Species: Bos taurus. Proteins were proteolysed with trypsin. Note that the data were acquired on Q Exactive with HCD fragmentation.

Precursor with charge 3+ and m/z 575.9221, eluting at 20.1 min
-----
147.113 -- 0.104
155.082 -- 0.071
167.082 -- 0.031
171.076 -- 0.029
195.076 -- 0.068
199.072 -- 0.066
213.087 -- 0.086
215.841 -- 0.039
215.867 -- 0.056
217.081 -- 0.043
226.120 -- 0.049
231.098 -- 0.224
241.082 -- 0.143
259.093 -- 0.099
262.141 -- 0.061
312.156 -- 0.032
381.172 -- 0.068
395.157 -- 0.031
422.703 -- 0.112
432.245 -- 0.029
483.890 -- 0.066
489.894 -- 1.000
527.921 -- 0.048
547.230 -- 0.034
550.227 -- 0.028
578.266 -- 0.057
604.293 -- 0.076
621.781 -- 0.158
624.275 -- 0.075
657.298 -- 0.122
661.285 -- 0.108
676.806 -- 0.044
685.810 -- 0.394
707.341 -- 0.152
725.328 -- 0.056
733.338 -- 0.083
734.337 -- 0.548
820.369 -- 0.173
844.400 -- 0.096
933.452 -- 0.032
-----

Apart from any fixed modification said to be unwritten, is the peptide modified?
No, none to report.

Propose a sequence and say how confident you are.
EEPGASSSHHGSMGLDK
P(correct): 99%
Not ruled out: none found

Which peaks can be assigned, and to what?
y1 = 147.11, y2 = 262.14, y4 = 432.25, y7 = 707.34, y8 = 844.40, y8^2+ = 422.70, y11^2+ = 578.27, y12^2+ = 621.78, y13^2+ = 657.30, y14^2+ = 685.81, y15^2+ = 734.34, y15^3+ = 489.89, b2 = 259.09, y14-H2O^2+ = 676.81, y15-H2O^2+ = 725.33, b2-H2O = 241.08, b4-H2O = 395.16, a2 = 231.10, int(PG) = 155.08, int(PGA) = 226.12